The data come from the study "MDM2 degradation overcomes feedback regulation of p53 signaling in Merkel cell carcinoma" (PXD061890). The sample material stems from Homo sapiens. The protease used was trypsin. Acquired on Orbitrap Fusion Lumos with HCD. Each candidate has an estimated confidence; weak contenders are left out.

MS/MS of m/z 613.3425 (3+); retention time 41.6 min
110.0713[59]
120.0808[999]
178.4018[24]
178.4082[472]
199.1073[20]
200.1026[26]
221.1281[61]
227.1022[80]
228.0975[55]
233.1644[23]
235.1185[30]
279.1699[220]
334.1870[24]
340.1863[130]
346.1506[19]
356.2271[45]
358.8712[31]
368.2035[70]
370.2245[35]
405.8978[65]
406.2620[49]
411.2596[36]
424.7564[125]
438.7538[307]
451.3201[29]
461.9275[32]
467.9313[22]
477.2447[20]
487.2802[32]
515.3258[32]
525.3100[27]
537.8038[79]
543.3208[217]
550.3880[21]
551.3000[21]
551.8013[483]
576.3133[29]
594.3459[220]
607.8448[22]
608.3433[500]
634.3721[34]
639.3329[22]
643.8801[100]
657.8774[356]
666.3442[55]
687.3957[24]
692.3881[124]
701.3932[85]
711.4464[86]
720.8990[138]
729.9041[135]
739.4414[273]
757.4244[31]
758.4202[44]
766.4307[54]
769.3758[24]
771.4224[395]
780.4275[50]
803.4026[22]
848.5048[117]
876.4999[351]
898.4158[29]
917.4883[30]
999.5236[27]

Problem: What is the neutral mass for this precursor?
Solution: 1837.006 Da, where the mass equals 3 times (m/z − 1.00728).

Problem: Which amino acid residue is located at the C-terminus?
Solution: Leucine or isoleucine, written L/I.

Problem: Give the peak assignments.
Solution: y2 (279.1699) | b1 (406.2620) | b2 (543.3208) | b4 (739.4414) | b4++ (370.2245) | b5 (876.4999) | b5++ (438.7538) | b6++ (487.2802) | b7++ (551.8013) | b8++ (608.3433) | b9++ (657.8774) | b10++ (701.3932) | b11++ (729.9041) | b12++ (780.4275) | b2-H2O (525.3100) | b10-H2O++ (692.3881) | b11-H2O++ (720.8990) | b12-H2O++ (771.4224) | a2 (515.3258) | a4 (711.4464) | a5 (848.5048) | int(PE-CO) (199.1073) | int(PE) (227.1022) | int(HP) (235.1185) | int(HPV) (334.1870) | int(PEL) (340.1863) | int(HPEL) (477.2447) | imm. H (110.0713) | imm. F (120.0808)

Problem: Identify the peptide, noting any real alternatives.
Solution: (tmtpro)-THPVHPELVSGTFL, 99%